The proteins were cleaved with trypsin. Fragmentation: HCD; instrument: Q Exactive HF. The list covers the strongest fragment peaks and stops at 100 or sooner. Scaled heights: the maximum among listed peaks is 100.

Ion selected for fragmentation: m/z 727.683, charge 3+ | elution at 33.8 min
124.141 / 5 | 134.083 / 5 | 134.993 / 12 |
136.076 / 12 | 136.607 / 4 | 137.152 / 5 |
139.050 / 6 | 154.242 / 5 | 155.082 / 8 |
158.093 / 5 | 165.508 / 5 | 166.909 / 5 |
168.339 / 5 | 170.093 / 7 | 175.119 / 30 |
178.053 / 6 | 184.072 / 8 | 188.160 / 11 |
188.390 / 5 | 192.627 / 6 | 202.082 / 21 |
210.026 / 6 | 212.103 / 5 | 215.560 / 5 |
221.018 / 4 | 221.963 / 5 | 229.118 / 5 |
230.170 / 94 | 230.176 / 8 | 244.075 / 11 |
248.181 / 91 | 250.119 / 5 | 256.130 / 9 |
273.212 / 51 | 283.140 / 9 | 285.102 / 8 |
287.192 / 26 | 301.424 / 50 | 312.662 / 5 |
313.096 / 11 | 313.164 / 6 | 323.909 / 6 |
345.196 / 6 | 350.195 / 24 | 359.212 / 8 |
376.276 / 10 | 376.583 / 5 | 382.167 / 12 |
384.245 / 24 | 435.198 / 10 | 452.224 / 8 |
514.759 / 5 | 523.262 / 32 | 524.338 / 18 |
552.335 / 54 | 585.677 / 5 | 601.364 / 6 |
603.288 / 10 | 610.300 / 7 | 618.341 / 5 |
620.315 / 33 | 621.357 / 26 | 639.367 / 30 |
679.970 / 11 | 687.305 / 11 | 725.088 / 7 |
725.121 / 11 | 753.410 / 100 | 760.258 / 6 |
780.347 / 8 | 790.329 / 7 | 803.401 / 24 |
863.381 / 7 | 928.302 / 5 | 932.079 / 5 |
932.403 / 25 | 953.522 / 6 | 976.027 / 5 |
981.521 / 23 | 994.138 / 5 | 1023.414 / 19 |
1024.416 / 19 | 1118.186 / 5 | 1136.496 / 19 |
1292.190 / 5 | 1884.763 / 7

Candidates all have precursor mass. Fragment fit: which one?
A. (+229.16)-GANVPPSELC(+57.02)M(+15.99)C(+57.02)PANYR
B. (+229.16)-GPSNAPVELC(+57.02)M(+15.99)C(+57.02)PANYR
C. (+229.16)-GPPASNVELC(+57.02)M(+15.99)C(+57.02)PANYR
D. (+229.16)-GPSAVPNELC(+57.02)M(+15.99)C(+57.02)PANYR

C = (+229.16)-GPPASNVELC(+57.02)M(+15.99)C(+57.02)PANYR. Matched b and y ions stand at 7 for A, 9 for B, 11 for C and 8 for D.

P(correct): 0.90
Assignments:
y1 175.119
y3 452.224
y4 523.262
y5 620.315
y6 780.347
b1 287.192
b2 384.245
b4 552.335
b5 639.367
b6 753.410
b8 981.521
y1-17 158.093
y3-17 435.198
y5-17 603.288
y6-17^2 382.167
y7-64 863.381
y8-64 1023.414
y9-64 1136.496
b5-18 621.357
a4 524.338
a8 953.522
PAS internal 256.130
PAN internal 283.140
Y immonium 136.076
cleaved tag 230.170
y8-64 13C 1024.416